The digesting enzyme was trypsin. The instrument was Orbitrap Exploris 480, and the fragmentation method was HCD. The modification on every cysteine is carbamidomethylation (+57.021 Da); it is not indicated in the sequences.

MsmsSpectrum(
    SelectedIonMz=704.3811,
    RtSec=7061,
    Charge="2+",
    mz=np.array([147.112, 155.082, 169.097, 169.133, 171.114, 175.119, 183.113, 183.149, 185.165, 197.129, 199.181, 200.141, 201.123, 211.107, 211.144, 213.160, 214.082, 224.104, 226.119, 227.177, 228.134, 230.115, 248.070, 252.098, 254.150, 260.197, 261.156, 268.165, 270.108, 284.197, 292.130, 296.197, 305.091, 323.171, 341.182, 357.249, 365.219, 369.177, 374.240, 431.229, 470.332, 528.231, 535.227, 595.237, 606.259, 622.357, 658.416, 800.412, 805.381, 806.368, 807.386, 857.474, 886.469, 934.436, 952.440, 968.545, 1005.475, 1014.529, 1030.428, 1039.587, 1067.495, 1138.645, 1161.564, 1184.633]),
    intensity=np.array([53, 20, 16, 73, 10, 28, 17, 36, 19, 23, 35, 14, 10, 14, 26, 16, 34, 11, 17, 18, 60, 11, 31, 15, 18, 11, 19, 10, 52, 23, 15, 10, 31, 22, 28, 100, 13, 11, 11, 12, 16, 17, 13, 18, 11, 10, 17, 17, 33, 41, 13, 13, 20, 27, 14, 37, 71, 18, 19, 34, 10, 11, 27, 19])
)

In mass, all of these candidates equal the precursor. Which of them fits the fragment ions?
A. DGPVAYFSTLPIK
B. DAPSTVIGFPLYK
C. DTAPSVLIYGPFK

Answer: A
Ion matches (b and y): 10 for A, 1 for B and 1 for C.

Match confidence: confident
Peak identities:
m/z 147.11: y1
m/z 252.10: b3-H2O
m/z 254.15: internal-GPV
m/z 260.20: y2
m/z 268.17: internal-PVA
m/z 270.11: b3
m/z 341.18: a4
m/z 357.25: y3
m/z 369.18: b4
m/z 431.23: internal-PVAY
m/z 470.33: y4
m/z 658.42: y6
m/z 968.55: y8
m/z 1039.59: y9
m/z 1138.65: y10